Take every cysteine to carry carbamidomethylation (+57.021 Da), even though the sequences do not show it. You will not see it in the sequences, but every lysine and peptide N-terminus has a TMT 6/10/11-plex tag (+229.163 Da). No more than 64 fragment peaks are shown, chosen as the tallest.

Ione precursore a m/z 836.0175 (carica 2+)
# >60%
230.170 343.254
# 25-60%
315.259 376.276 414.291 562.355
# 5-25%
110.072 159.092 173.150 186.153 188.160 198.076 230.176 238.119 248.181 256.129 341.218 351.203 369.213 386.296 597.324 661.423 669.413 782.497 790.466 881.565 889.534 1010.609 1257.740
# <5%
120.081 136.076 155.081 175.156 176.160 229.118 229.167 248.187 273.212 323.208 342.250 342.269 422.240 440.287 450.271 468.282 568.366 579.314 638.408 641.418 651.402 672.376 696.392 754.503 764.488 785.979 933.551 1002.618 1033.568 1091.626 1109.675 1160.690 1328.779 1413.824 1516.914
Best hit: LAPGTIVEVWK (99%)
Chemical formula: C74[13C]8H133N15[15N]2O19; Calculated monoisotopic mass: 1670.0173 Da; Precursor mass error: +1.9 ppm; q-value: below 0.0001; Protein: Beta-hexosaminidase subunit beta (HEXB, P07686); Residues: 415-425; Species: Homo sapiens; Measured neutral mass: 1670.020 Da; Order not shown by the fragments: none
Assignments:
  376.276 y1
  562.355 y2
  661.423 y3
  790.466 y4
  889.534 y5
  1002.618 y6
  1160.690 y8
  1257.740 y9
  1328.779 y10
  343.254 b1
  414.291 b2
  568.366 b4
  669.413 b5
  782.497 b6
  881.565 b7
  1010.609 b8
  1109.675 b9
  651.402 b5-H2O
  764.488 b6-H2O
  315.259 a1
  386.296 a2
  641.418 a5
  754.503 a6
  155.081 int(PG)
  229.118 int(VE)
  238.119 int(PGT-H2O)
  256.129 int(PGT)
  369.213 int(PGTI)
  468.282 int(PGTIV)
  597.324 int(PGTIVE)
  159.092 Imm-W
  230.170 cleaved tag

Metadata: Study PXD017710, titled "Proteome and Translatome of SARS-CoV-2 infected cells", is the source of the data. organism=Homo sapiens. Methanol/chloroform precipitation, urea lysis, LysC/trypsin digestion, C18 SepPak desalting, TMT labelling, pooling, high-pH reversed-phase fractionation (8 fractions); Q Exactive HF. Sample conditions: run type: fraction series; material: cells; fraction: 6. Digested with trypsin. Acquisition: HCD on Q Exactive HF.